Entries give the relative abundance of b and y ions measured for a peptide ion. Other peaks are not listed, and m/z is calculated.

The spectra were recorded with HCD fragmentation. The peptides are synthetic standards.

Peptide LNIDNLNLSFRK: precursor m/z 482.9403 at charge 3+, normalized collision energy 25
	Mz:147.113 | height:10 | annotation:y1
	Mz:228.134 | height:340 | annotation:b2
	Mz:269.161 | height:10 | annotation:y4^2
	Mz:325.703 | height:10 | annotation:y5^2
	Mz:341.218 | height:20 | annotation:b3
	Mz:382.724 | height:30 | annotation:y6^2
	Mz:439.266 | height:40 | annotation:y7^2
	Mz:450.282 | height:30 | annotation:y3
	Mz:456.245 | height:10 | annotation:b4
	Mz:496.288 | height:210 | annotation:y8^2
	Mz:537.314 | height:130 | annotation:y4
	Mz:553.801 | height:470 | annotation:y9^2
	Mz:570.288 | height:40 | annotation:b5
	Mz:610.343 | height:999 | annotation:y10^2
	Mz:650.398 | height:80 | annotation:y5
	Mz:667.365 | height:789 | annotation:y11^2
	Mz:683.372 | height:20 | annotation:b6
	Mz:764.441 | height:90 | annotation:y6
	Mz:797.415 | height:20 | annotation:b7
	Mz:877.525 | height:20 | annotation:y7
	Mz:991.568 | height:20 | annotation:y8
	Mz:1106.595 | height:50 | annotation:y9

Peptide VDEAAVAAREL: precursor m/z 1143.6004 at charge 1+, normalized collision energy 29
	Mz:415.182 | height:30 | annotation:b4
	Mz:417.246 | height:30 | annotation:y3
	Mz:486.219 | height:150 | annotation:b5
	Mz:488.283 | height:30 | annotation:y4
	Mz:559.320 | height:40 | annotation:y5
	Mz:585.288 | height:80 | annotation:b6
	Mz:656.325 | height:50 | annotation:b7
	Mz:658.388 | height:20 | annotation:y6
	Mz:727.362 | height:30 | annotation:b8
	Mz:729.425 | height:20 | annotation:y7
	Mz:800.462 | height:240 | annotation:y8
	Mz:883.463 | height:100 | annotation:b9
	Mz:929.505 | height:999 | annotation:y9
	Mz:1012.506 | height:90 | annotation:b10

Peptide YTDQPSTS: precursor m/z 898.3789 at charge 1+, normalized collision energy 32
	Mz:207.098 | height:120 | annotation:y2
	Mz:265.118 | height:370 | annotation:b2
	Mz:294.130 | height:60 | annotation:y3
	Mz:380.145 | height:160 | annotation:b3
	Mz:391.182 | height:999 | annotation:y4
	Mz:508.204 | height:270 | annotation:b4
	Mz:519.241 | height:40 | annotation:y5

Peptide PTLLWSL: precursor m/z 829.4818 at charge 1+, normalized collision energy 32
	Mz:199.108 | height:280 | annotation:b2
	Mz:219.134 | height:20 | annotation:y2
	Mz:312.192 | height:999 | annotation:b3
	Mz:405.213 | height:70 | annotation:y3
	Mz:425.276 | height:430 | annotation:b4
	Mz:611.355 | height:80 | annotation:b5
	Mz:698.387 | height:70 | annotation:b6